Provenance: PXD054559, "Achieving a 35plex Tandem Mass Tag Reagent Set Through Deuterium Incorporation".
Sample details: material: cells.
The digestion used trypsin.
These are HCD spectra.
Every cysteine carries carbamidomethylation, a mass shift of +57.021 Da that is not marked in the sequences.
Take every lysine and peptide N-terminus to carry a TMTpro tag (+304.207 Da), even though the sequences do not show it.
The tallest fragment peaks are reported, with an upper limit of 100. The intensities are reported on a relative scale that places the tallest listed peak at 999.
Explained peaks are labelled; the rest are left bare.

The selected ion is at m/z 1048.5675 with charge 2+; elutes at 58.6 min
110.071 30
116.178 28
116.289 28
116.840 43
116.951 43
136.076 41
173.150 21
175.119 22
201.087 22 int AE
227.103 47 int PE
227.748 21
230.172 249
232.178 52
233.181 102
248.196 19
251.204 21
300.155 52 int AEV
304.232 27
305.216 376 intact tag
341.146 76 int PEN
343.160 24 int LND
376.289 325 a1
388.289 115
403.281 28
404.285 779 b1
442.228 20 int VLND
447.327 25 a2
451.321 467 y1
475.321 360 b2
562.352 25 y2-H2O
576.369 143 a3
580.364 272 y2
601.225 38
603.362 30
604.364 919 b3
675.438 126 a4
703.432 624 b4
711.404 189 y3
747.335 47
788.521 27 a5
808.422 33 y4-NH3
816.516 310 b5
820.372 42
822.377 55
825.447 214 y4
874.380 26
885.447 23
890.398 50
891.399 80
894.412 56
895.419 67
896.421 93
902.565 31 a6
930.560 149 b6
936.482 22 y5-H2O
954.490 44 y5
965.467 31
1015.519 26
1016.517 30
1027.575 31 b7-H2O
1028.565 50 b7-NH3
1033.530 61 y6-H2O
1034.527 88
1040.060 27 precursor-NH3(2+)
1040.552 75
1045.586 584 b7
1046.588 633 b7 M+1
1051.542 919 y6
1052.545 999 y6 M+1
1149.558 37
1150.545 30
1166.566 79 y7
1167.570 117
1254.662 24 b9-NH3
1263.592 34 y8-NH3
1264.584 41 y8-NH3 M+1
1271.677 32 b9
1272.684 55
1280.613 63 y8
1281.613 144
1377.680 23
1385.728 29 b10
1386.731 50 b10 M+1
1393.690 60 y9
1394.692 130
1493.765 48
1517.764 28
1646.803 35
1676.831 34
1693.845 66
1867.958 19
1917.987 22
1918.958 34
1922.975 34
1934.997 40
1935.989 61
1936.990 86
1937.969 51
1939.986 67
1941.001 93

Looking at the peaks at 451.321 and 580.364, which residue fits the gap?
Observed 129.043, residue mass 129.043, matched to glutamate (E).

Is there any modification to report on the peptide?
No reportable modification.

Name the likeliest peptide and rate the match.
VAEVLNDPENMEK - very strong, 99%